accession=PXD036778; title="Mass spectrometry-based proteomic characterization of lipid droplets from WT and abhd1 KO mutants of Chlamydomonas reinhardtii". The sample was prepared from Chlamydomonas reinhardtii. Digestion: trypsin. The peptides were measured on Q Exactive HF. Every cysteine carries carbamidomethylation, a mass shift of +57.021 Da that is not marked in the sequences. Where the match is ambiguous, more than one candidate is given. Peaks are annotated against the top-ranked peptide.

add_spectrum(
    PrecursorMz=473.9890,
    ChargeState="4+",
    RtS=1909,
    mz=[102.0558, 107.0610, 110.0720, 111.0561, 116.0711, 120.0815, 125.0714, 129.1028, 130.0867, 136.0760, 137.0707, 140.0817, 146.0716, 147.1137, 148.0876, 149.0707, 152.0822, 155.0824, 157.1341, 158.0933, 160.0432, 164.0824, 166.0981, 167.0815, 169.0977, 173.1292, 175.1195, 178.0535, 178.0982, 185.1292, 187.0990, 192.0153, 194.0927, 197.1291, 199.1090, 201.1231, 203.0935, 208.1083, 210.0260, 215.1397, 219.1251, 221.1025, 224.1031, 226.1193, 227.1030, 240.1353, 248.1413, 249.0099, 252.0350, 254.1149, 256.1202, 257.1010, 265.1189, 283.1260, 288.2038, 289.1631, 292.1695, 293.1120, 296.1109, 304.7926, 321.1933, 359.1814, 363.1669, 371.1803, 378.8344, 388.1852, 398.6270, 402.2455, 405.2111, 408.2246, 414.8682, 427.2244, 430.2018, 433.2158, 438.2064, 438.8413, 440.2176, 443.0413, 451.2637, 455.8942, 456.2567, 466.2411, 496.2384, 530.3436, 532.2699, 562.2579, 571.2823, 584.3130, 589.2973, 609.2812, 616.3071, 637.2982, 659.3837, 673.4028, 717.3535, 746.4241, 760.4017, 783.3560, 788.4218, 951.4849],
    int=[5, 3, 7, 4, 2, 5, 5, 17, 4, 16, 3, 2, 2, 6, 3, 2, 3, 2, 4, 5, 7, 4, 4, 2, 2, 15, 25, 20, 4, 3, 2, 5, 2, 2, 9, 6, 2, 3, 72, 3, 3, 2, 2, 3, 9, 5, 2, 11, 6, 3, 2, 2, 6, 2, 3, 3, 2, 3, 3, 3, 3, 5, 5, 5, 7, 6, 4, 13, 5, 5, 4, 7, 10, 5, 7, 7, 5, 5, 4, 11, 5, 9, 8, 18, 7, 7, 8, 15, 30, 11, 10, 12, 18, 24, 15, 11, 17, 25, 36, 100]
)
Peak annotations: [(175.1195, "y1 +R"), (289.1631, "y2 +N"), (402.2455, "y3 +L"), (530.3436, "y4 +K"), (659.3837, "y5 +E"), (788.4218, "y6 +E"), (951.4849, "y7 +Y"), (589.2973, "y9²⁺ +PE"), (201.1231, "b2 +SL"), (158.0933, "y1-NH3"), (321.1933, "y5-H2O²⁺"), (427.2244, "b4-NH3"), (571.2823, "b6-NH3"), (173.1292, "a2"), (388.1852, "internal KDGS"), (102.0558, "imm(E)"), (136.0760, "imm(Y)")]
First choice: SLKDGSQPEYEEKLNR
Estimated probability: 99%
Modified residues: none; Calculated monoisotopic mass: 1891.9276 Da; Mass error: -0.4 ppm; Explained intensity: 36%; Cleavages seen: 9 of 15; Source protein: Proton pump-interactor 1 (CHLRE_03g194350v5, A0A2K3DYI3); Protein positions: 120-135; Species: Chlamydomonas reinhardtii